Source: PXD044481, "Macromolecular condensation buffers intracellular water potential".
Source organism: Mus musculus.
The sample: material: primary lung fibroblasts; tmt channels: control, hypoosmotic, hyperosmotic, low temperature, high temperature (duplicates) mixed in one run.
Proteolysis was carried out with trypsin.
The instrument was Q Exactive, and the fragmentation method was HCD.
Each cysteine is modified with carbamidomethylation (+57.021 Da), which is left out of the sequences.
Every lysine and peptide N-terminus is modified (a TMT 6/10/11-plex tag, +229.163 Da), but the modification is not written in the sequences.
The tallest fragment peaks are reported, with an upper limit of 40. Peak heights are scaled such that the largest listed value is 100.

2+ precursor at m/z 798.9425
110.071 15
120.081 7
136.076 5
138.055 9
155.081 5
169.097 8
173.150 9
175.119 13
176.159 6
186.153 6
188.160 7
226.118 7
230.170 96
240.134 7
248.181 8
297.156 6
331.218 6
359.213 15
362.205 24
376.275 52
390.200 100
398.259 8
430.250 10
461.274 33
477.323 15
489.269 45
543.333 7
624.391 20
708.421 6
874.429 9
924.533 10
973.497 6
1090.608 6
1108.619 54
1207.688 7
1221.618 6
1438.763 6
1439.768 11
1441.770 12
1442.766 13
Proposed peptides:
  CVPSGGSVFTK (confident)
Modifications: only the fixed ones
Precursor error: -2.7 ppm
Explained intensity: 71%
From protein: Cilia- and flagella-associated protein 298 (Cfap298, Q8BL95)
Order not shown by the fragments: P3-S4, G5-S7
Fragment annotation: 376.28 -> y1 | 477.32 -> y2 | 624.39 -> y3 | 924.53 -> y7 | 1108.62 -> y9 | 1207.69 -> y10 | 390.20 -> b1 | 489.27 -> b2 | 874.43 -> b7 | 973.50 -> b8 | 1221.62 -> b10 | 1090.61 -> y9-H2O | 362.21 -> a1 | 461.27 -> a2 | 120.08 -> imm F | 230.17 -> cleaved tag